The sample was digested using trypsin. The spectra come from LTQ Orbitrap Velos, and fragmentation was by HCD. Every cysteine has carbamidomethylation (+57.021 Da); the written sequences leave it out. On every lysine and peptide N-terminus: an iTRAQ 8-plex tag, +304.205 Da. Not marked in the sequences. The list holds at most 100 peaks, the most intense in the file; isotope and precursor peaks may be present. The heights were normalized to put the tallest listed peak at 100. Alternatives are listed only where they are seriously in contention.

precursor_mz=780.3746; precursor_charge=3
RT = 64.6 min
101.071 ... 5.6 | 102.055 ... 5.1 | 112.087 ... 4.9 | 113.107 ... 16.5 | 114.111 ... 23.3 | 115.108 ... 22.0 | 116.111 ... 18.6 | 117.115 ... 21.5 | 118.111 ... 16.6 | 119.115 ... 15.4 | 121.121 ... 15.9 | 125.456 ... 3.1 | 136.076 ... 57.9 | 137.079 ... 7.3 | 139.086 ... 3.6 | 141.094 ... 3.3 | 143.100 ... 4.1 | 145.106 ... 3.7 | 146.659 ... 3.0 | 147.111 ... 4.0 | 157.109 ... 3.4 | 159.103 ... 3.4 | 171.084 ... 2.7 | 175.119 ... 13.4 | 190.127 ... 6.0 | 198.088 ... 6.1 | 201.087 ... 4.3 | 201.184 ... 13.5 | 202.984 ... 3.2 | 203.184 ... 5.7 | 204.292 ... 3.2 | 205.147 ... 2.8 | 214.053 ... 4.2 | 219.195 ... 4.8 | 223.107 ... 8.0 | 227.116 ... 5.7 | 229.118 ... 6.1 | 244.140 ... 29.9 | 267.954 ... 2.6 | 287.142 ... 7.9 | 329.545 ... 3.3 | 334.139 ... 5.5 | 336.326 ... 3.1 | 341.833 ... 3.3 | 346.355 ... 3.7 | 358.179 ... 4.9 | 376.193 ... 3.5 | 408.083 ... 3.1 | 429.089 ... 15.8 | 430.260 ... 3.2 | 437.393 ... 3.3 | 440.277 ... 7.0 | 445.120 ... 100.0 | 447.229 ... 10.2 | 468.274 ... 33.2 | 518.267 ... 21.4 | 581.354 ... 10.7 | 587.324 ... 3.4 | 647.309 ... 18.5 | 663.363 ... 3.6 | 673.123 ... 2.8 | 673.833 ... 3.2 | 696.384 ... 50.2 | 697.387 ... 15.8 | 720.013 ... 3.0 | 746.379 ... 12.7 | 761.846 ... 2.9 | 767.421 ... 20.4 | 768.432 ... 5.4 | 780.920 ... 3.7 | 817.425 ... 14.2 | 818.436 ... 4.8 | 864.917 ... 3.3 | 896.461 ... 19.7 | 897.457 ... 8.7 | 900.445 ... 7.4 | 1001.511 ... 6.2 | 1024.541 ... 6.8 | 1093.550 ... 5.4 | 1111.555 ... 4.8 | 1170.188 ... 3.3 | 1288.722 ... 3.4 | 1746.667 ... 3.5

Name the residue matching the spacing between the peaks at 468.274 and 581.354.
With a residue mass of 113.084, leucine or isoleucine (L/I) matches the gap of 113.080.

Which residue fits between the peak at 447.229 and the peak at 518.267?
The gap is 71.038, which matches alanine (A), residue mass 71.037.

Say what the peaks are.
175.119 y1 | 447.229 y4 | 518.267 y5 | 647.309 y6 | 746.379 y7 | 817.425 y8 | 468.274 b1 | 581.354 b2 | 696.384 b3 | 767.421 b4 | 896.461 b5 | 1111.555 b7 | 157.109 y1-H2O | 244.140 y2-H2O | 900.445 y9-CH4SO | 1001.511 y10-CH4SO | 1093.550 b7-H2O | 440.277 a1 | 201.087 AE internal | 229.118 LD internal | 101.071 Imm-Q | 102.055 Imm-E | 112.087 Imm-R-NH3 | 136.076 Imm-Y | 113.107 tag reporter | 114.111 tag reporter | 115.108 tag reporter | 116.111 tag reporter | 117.115 tag reporter | 118.111 tag reporter | 119.115 tag reporter | 121.121 tag reporter | 137.079 Imm-Y M+1 | 697.387 b3 M+1 | 768.432 b4 M+1 | 818.436 y8 M+1 | 897.457 b5 M+1

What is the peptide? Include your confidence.
1. YLDAEQSYTM[Oxidation]AVEAGQSR [0.99]

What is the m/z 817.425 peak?
m/z: 817.425 | Ion: y8 | Description: the last 8 residues (AVEAGQSR), charge 1+

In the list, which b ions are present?
b1, b2, b3, b4, b5 and b7.

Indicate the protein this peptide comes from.
Regulator of MON1-CCZ1 complex (Rmc1, Q5PPI8, Rattus norvegicus), residues 423 to 440.